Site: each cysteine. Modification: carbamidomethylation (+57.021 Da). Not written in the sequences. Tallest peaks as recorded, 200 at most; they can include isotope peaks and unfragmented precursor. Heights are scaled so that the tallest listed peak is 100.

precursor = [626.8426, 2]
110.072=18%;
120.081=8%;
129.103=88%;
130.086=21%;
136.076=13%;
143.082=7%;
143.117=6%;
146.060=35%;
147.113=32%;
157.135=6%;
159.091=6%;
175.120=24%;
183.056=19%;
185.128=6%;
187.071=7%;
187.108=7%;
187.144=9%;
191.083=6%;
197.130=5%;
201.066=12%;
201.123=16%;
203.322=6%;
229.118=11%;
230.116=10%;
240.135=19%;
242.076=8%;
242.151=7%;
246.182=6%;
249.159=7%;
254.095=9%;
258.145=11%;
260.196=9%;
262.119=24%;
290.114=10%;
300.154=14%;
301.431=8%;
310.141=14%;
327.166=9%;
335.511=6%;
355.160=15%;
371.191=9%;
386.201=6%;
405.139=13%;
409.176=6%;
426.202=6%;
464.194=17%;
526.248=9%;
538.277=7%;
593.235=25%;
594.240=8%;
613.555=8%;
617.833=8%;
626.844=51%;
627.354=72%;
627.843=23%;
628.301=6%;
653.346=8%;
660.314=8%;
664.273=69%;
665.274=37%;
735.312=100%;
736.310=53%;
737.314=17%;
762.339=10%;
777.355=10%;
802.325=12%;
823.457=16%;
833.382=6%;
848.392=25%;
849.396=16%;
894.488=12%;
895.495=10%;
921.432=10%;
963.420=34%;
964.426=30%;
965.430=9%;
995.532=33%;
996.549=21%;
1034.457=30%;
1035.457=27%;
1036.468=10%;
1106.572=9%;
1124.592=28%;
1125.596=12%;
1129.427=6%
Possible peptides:
1) KETAGLYETLK (0.99)
Modifications: none; Calculated mass: 1251.6711 Da; Mass error: -0.3 ppm; Measured neutral mass: 1251.671 Da; Termini: one end was not made by the enzyme
Fragment ions: 129.103 y(1)-H2O, 130.086 y(1)-NH3, 136.076 imm. Y, 147.113 y(1), 240.135 b(2)-H2O, 258.145 b(2), 260.196 y(2), 617.833 precursor-H2O 2+, 626.844 precursor 2+, 653.346 y(5), 823.457 y(7), 894.488 y(8), 895.495 y(8) iso1, 995.532 y(9), 1106.572 b(10), 1124.592 y(10), 1125.596 y(10) iso1

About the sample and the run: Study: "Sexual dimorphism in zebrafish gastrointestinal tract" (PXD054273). Sample source (organism): Danio rerio. The sample: material: gastrointestinal tract. Digestion protease: trypsin. Fragmentation was carried out by HCD, with Q Exactive HF as the instrument.